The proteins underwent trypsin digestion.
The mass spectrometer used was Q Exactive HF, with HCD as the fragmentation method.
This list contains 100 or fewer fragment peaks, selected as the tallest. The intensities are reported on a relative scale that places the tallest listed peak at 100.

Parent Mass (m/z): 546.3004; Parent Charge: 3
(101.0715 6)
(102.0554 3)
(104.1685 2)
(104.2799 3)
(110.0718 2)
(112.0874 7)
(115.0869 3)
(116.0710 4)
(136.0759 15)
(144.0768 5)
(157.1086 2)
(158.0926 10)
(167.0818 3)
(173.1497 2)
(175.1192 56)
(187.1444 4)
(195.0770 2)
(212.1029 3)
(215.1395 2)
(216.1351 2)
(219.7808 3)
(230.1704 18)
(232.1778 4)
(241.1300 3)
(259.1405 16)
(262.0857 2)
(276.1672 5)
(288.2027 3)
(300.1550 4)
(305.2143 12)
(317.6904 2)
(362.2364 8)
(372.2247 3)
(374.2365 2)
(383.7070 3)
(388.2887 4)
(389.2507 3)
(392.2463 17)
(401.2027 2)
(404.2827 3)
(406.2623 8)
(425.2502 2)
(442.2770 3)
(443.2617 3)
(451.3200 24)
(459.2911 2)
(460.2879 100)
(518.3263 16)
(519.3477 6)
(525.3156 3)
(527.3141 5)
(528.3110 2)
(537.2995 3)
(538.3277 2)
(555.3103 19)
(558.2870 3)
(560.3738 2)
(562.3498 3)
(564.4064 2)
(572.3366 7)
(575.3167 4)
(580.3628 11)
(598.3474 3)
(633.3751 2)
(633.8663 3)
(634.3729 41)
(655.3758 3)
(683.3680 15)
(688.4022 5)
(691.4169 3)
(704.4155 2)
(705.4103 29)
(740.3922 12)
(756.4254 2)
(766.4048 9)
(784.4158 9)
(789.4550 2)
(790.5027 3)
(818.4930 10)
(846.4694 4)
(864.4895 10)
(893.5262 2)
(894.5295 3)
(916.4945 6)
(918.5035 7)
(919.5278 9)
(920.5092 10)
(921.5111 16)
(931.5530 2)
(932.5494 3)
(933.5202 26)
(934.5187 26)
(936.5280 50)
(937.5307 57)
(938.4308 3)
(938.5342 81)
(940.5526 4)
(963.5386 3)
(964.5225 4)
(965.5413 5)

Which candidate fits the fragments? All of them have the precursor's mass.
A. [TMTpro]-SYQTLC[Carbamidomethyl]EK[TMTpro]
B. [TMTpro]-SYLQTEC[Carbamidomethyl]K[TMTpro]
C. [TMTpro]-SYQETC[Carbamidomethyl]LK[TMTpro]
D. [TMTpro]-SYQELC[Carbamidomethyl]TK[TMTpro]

[TMTpro]-SYQTLC[Carbamidomethyl]EK[TMTpro], option A. The b and y ions that match come to 7 for A, 4 for B, 5 for C and 4 for D.

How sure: secure, 99%
Fragment assignments: 101.0715 is immonium Q, 102.0554 is immonium E, 136.0759 is immonium Y, 305.2143 is cleaved tag, 392.2463 is b1, 451.3200 is y1, 527.3141 is a2, 537.2995 is b2-H2O, 555.3103 is b2, 562.3498 is y2-H2O, 580.3628 is y2, 655.3758 is a3, 683.3680 is b3, 740.3922 is y3, 756.4254 is a4, 766.4048 is b4-H2O, 784.4158 is b4